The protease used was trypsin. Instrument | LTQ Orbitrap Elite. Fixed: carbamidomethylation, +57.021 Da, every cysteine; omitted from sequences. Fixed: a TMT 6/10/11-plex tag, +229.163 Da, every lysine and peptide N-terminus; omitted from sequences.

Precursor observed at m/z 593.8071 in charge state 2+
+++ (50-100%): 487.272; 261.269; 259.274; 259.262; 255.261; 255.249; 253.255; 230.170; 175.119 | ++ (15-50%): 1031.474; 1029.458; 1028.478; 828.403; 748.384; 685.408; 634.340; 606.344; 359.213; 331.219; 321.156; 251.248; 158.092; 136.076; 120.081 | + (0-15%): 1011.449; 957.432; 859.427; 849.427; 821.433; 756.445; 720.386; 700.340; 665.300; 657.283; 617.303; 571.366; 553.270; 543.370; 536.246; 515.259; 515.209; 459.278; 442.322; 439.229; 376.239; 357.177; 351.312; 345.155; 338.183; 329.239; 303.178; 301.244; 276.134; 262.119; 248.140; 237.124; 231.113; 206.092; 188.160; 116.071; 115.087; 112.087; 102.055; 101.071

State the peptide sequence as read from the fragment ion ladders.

The precursor is at m/z 593.8071, its charge is 2+, and its neutral mass is 1185.600 Da.

y fragments, read from the C-terminus, starting with one water and one proton (19.018):
y1 175.119: +156.101 = R
y2 338.183: +163.064 = Y
y3 439.229: +101.046 = T
y4 553.270: +114.041 = N
y5 700.340: +147.070 = F
y6 828.403: +128.063 = Q
Gap from the last y ion to MH+: 358.20 = E with the terminal +229.16

b ladder as read from the N-terminus, with a proton (1.007) as the base:
b1 359.213: +358.206 = E with the terminal +229.16
b2 487.272: +128.059 = Q
b3 634.340: +147.068 = F
b4 748.384: +114.044 = N
b5 849.427: +101.043 = T
From the final b ion to the full peptide (MH+, water subtracted): 319.17 = a gap (could be R + Y, in either order)

It matches EQFNTYR, which is 1185.598 Da by calculation.

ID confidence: confident
Labelled peaks: Q immonium at 101.07, E immonium at 102.06, R-NH3 immonium at 112.09, F immonium at 120.08, Y immonium at 136.08, y1-NH3 at 158.09, y1 at 175.12, cleaved tag at 230.17, y2-NH3 at 321.16, a1 at 331.22, y2 at 338.18, b1 at 359.21, y3 at 439.23, a2 at 459.28, b2 at 487.27, y4-NH3 at 536.25, y4 at 553.27, a3 at 606.34, b3 at 634.34, y5 at 700.34, a4 at 720.39, b4 at 748.38, a5 at 821.43, y6 at 828.40, b5 at 849.43
Likely interfering peptide: VLENAEGAR (2+), giving y3 at 303.18, b2 at 442.32, b3 at 571.37, y6 at 617.30, b4 at 685.41, b5 at 756.45, y8 at 859.43